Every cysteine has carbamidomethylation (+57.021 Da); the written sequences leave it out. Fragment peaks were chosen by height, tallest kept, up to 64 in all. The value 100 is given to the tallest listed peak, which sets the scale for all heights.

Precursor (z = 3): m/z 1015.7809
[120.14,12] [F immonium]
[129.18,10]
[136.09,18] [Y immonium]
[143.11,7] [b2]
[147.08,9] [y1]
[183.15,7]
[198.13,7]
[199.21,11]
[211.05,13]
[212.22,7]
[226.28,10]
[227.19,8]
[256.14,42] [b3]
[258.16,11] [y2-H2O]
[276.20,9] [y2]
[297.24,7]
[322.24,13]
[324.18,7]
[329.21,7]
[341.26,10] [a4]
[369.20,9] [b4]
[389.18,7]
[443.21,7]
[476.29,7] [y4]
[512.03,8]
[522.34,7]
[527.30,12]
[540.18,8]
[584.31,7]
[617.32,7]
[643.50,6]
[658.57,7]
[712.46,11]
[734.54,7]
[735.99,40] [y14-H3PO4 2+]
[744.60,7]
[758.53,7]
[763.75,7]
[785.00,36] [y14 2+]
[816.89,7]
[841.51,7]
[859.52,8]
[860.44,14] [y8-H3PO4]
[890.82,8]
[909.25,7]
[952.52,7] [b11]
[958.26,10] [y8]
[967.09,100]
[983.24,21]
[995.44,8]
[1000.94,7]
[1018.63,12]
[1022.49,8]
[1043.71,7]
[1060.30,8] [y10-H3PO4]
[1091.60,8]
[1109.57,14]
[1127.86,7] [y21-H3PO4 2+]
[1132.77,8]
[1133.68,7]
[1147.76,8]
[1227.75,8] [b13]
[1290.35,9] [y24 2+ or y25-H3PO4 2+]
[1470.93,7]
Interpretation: AALIPGGLSDGQFYSPPESEAGS(ph)EEAEEK - secure
Elemental formula: C128H194N31O53P
Theoretical neutral mass: 3044.3176 Da
Error: +1.1 ppm
Explained intensity: 37%
Bonds covered: 10 of 28
Protein match: STARD3 N-terminal-like protein (STARD3NL, O95772)
Residues: 196-224
Protein's organism: Homo sapiens
Precursor neutral mass: 3044.321 Da
Residues whose order the peaks leave open: P5-G11, Q12-F13, Y14-S15, P16-A21, G22-E25, A26-E27

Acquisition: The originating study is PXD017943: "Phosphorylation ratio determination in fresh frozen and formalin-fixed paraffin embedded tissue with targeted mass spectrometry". The biological source of the sample is Homo sapiens. Instrument: Orbitrap Fusion Lumos. The fragment scans are low resolution (about ±0.5 m/z).